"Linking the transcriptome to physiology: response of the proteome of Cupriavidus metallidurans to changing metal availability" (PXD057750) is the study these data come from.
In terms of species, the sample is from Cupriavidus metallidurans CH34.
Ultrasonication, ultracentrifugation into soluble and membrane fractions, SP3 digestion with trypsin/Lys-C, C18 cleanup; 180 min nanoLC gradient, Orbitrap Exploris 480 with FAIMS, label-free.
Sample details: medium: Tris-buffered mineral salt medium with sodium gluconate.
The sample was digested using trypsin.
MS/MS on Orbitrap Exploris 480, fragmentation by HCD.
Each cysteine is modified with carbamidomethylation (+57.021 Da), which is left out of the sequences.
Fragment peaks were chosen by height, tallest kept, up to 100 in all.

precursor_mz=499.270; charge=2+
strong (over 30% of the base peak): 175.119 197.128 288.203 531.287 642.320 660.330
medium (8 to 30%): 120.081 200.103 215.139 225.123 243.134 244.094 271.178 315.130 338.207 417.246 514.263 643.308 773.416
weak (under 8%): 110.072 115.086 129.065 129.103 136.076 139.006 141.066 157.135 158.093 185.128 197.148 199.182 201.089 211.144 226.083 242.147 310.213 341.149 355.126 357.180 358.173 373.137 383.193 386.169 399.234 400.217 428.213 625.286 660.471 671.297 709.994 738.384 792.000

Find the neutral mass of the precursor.
Applying (m/z − 1.00728) × 2 yields 996.525 Da.

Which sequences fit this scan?
[Gln->pyro-Glu]-QLLENELR (prob. 99%)

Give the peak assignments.
158.093: y1-NH3
175.119: y1
197.128: a2
215.139: int LE-CO
225.123: b2
226.083: int EN-H2O
243.134: int LE
244.094: int EN
271.178: y2-NH3
288.203: y2
310.213: a3
338.207: b3
355.126: int ENE-H2O
357.180: int LEN
373.137: int ENE
399.234: y3-H2O
400.217: y3-NH3
417.246: y3
514.263: y4-NH3
531.287: y4
642.320: y5-H2O
643.308: y5-NH3
660.330: y5
773.416: y6

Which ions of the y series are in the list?
y1, y2, y3, y4, y5 and y6.